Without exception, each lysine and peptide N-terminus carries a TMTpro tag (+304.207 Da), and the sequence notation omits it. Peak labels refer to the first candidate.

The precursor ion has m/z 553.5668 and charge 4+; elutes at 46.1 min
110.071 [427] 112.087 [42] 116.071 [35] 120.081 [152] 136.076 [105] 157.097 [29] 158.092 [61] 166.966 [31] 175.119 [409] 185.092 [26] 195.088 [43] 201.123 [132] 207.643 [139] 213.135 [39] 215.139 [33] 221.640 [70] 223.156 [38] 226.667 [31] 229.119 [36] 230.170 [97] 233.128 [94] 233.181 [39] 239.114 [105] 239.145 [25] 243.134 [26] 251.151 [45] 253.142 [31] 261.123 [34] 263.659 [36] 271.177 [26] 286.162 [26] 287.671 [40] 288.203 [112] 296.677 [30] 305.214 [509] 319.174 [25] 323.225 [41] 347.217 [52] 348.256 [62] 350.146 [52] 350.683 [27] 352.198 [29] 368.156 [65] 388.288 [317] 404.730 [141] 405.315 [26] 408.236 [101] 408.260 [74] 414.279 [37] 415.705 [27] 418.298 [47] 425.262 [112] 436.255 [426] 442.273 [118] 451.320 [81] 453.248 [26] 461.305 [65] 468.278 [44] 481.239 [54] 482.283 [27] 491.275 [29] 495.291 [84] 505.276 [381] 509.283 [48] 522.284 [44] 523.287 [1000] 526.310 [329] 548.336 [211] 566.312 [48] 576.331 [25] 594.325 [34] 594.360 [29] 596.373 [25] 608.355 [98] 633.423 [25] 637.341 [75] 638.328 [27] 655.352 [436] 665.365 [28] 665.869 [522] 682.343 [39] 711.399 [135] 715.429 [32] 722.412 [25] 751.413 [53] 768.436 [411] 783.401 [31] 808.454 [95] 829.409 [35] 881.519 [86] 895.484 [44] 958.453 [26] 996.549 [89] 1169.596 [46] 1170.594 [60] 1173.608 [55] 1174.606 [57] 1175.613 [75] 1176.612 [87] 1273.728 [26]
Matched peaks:
175.119	y1 +R
288.203	y2 +L
425.262	y3 +H
213.135	y3(2+)
526.310	y4 +T
263.659	y4(2+)
655.352	y5 +E
768.436	y6 +L
881.519	y7 +I
996.549	y8 +D
436.255	b1 +M
523.287	b2 +S
783.401	b4 +PY
608.355	b5(2+) +K
665.869	b6(2+) +D
722.412	b7(2+) +I
158.092	y1-NH3
271.177	y2-NH3
408.236	y3-NH3
509.283	y4-NH3
637.341	y5-H2O
638.328	y5-NH3
319.174	y5-H2O(2+)
751.413	y6-NH3
505.276	b2-H2O
408.260	a1
495.291	a2
157.097	internal SP-CO
185.092	internal SP
201.123	internal DI-CO
215.139	internal LE-CO
223.156	internal HL-CO
229.119	internal DI
233.128	internal PY-CO
239.114	internal TH
243.134	internal LE
251.151	internal HL
261.123	internal PY
350.146	internal ETH-H2O
352.198	internal THL
368.156	internal ETH
481.239	internal LETH
548.336	internal KD
596.373	internal YK
711.399	internal YKD
808.454	internal PYKD
110.071	imm(H)
112.087	imm(R-NH3)
136.076	imm(Y)
305.214	cleaved tag
Candidate: MSPYKDILETHLR [high]
Modifications: only the fixed ones
Elemental formula: C87[13C]14H165N21[15N]4O27S
Mass error: +0.1 ppm
Explained intensity: 73%
Cleavages seen: 11 of 12
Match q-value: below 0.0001
Precursor neutral mass: 2210.238 Da
Order taken from the database: P3-Y4

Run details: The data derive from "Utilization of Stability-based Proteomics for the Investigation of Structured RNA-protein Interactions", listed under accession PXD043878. Organism of origin: Homo sapiens. Proteolysis: trypsin. Spectra were acquired by HCD fragmentation; the instrument was Orbitrap Exploris 480.